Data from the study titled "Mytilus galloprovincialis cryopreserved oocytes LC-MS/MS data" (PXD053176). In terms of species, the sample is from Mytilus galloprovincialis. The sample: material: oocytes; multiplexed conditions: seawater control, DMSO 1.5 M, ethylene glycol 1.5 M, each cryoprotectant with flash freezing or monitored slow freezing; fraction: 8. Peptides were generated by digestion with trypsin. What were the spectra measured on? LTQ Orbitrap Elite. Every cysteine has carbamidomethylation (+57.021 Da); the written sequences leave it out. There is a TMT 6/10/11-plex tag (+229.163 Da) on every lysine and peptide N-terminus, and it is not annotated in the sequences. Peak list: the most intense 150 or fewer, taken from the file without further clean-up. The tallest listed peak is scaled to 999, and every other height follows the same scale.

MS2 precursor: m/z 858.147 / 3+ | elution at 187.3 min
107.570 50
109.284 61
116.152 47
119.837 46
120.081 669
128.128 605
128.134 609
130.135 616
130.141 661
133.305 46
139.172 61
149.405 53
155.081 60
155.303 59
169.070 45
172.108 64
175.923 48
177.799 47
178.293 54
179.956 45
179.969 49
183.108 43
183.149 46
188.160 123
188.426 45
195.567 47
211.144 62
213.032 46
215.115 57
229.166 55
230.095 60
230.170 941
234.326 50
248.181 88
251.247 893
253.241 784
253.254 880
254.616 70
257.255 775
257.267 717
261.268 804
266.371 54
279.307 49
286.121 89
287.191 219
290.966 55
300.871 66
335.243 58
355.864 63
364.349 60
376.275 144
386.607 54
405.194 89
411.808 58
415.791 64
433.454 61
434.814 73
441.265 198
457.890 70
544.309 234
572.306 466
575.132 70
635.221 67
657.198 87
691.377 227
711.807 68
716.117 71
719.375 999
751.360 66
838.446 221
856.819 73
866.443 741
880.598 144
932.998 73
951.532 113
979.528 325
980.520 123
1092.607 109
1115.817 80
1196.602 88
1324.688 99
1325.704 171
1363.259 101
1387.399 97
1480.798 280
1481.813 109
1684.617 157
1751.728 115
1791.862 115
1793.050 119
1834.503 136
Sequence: GPGMFFILPCLDDFKK
Certainty: 99%
Modified residues: only the fixed ones | Calculated monoisotopic mass: 2571.4202 Da | Bonds covered: 9 of 15 | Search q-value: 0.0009 | Measured neutral mass: 2571.419 Da | Order taken from the database: P2-G3, P9-D13, F14-K15
Fragment matches: 719.375 is b5, 230.170 is tag ion, 866.443 is b6, 120.081 is imm(F), 130.141 is reporter ion, 130.135 is reporter ion, 128.134 is reporter ion, 128.128 is reporter ion, 572.306 is b4, 979.528 is b7, 544.309 is a4, 691.377 is a5, 838.446 is a6, 287.191 is b1, 441.265 is b3, 376.275 is y1, 880.598 is y3, 951.532 is a7, 1092.607 is b8, 286.121 is PGM internal